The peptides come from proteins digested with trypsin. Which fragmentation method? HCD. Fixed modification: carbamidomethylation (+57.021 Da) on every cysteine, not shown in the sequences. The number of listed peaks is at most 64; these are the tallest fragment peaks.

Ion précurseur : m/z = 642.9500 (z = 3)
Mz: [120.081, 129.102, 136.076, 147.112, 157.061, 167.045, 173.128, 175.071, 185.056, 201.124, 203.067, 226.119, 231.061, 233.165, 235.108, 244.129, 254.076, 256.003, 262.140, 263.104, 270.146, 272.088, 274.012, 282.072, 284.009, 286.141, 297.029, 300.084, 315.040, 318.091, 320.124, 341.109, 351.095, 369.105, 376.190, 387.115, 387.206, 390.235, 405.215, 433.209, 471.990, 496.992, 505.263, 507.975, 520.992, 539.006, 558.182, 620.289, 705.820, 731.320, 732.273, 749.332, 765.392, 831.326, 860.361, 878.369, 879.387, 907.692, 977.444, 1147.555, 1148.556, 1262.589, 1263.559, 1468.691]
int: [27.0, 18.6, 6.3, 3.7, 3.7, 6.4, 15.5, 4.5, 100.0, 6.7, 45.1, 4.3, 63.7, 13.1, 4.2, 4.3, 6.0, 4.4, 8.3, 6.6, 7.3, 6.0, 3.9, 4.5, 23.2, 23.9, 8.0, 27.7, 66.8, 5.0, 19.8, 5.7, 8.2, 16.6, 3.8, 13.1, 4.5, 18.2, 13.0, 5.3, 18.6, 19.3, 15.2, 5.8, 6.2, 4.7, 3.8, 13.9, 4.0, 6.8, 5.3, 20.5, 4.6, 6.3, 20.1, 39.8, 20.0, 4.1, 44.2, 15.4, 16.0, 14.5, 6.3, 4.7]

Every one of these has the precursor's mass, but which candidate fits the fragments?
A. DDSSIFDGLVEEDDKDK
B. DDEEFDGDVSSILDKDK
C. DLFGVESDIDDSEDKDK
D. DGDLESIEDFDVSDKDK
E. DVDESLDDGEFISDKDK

DDSSIFDGLVEEDDKDK, candidate A.

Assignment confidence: probable, 90%
Interpreted peaks: Imm-F at 120.08, y1-H2O at 129.10, y1 at 147.11, internal-SS-H2O at 157.06, internal-SI-CO at 173.13, internal-SS at 175.07, internal-SI at 201.12, a2 at 203.07, b2 at 231.06, internal-FD-CO at 235.11, y2-H2O at 244.13, y2 at 262.14, internal-FD at 263.10, internal-DGL at 286.14, b3-H2O at 300.08, b3 at 318.09, internal-FDG at 320.12, internal-IFD at 376.19, b4-H2O at 387.12, y3 at 390.24, internal-IFDG at 433.21, y4 at 505.26, y5 at 620.29, y6-H2O at 731.32, y6 at 749.33, y7-H2O at 860.36, y7 at 878.37, y8 at 977.44, y10 at 1147.56, y10 M+1 at 1148.56